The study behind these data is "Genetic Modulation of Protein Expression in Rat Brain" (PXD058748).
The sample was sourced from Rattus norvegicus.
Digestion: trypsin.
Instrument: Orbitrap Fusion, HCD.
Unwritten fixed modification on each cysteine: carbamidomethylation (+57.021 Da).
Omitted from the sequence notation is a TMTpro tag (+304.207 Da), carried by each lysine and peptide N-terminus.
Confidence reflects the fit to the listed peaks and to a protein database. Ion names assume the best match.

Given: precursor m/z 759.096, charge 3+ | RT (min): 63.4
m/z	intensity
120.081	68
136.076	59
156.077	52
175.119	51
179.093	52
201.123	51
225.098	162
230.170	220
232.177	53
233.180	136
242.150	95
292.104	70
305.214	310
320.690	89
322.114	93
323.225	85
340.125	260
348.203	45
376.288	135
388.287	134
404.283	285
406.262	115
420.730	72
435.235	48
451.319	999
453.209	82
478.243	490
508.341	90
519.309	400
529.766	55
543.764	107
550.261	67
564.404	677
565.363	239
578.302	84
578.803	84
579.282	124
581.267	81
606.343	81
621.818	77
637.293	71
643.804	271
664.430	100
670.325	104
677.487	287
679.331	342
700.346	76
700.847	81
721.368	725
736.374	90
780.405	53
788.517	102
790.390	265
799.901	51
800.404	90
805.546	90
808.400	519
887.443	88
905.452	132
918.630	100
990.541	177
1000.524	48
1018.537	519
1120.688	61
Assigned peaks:
y1 +K	451.319
y2 +L	564.404
y3 +I	677.487
y4 +Q	805.546
y5 +L	918.630
y7 +SD	1120.688
b1 +V	404.283
b2 +D	519.309
b3 +S	606.343
b4 +D	721.368
b5 +S	808.400
b6 +P	905.452
b7 +L	1018.537
b8++ +H	578.302
b9++ +S	621.818
b10++ +D	679.331
b12++ +LQ	799.901
y4-NH3	788.517
b5-H2O	790.390
b6-H2O	887.443
b7-H2O	1000.524
b10-H2O++	670.325
a1	376.288
a5	780.405
a7	990.541
int. HS	225.098
int. LQ	242.150
int. HSD-H2O	322.114
int. HSD	340.125
int. PLH	348.203
int. SPLH	435.235
int. LHSD	453.209
int. PLHSD	550.261
cleaved tag	305.214
b8++ isotope	578.803
b12++ isotope	800.404
ID: VDSDSPLHSDLQILK
Assignment confidence: 99%
Intensity explained: 71%
Bond coverage: 14 of 14
Precursor neutral mass: 2274.266 Da
Order not shown by the fragments: none